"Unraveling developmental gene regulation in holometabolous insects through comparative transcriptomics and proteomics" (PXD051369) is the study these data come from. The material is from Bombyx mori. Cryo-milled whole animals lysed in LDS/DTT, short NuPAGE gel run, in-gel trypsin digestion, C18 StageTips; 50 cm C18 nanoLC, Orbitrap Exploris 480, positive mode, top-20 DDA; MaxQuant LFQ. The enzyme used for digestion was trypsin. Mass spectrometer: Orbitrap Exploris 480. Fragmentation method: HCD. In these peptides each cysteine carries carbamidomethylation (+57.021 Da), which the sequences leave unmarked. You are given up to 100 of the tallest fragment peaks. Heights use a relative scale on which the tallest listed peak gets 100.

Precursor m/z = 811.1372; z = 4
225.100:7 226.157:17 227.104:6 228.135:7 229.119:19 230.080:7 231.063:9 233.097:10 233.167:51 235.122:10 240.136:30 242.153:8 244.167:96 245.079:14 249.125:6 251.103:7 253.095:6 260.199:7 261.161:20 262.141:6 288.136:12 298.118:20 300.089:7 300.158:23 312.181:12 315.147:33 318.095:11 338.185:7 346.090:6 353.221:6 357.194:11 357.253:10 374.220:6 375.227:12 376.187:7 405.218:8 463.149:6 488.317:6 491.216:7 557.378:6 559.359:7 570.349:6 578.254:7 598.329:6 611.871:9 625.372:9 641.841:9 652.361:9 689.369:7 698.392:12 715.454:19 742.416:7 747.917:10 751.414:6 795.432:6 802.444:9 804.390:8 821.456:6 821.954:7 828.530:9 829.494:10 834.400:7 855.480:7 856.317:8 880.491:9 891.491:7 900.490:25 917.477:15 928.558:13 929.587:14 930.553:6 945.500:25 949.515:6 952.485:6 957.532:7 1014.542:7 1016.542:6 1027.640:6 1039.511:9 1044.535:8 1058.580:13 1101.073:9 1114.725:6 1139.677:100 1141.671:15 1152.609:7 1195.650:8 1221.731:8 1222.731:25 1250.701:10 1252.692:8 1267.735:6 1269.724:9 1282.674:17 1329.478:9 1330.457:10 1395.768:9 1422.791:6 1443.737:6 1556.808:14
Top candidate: FIDDSYDEDNDIGTFVISHIGSEDSLLPK (confident, 99%)
Molecular formula: C143H213N33O53; Calculated monoisotopic mass: 3240.4986 Da; Backbone bonds with an ion: 18 of 28; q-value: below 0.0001
Labelled peaks:
m/z 244.167: y2
m/z 233.167: a2
m/z 900.490: y17(2+)
m/z 945.500: y9
m/z 261.161: b2
m/z 1282.674: y12
m/z 226.157: y2-18
m/z 1058.580: y10
m/z 698.392: y13(2+)
m/z 318.095: internal DDS
m/z 747.917: y14(2+)
m/z 357.253: y3
m/z 641.841: y12(2+)
m/z 1329.478: b11
m/z 1395.768: y13
m/z 405.218: internal GTFV
m/z 1195.650: y11
m/z 821.954: y15(2+) isotope
m/z 834.400: y23(3+)
m/z 891.491: y17-18(2+)
m/z 578.254: b5
m/z 689.369: y13-18(2+)
m/z 338.185: internal ISH
m/z 376.187: b3
m/z 1014.542: y19(2+)
m/z 491.216: b4
m/z 598.329: y11(2+)
m/z 557.378: y5
m/z 821.456: y15(2+)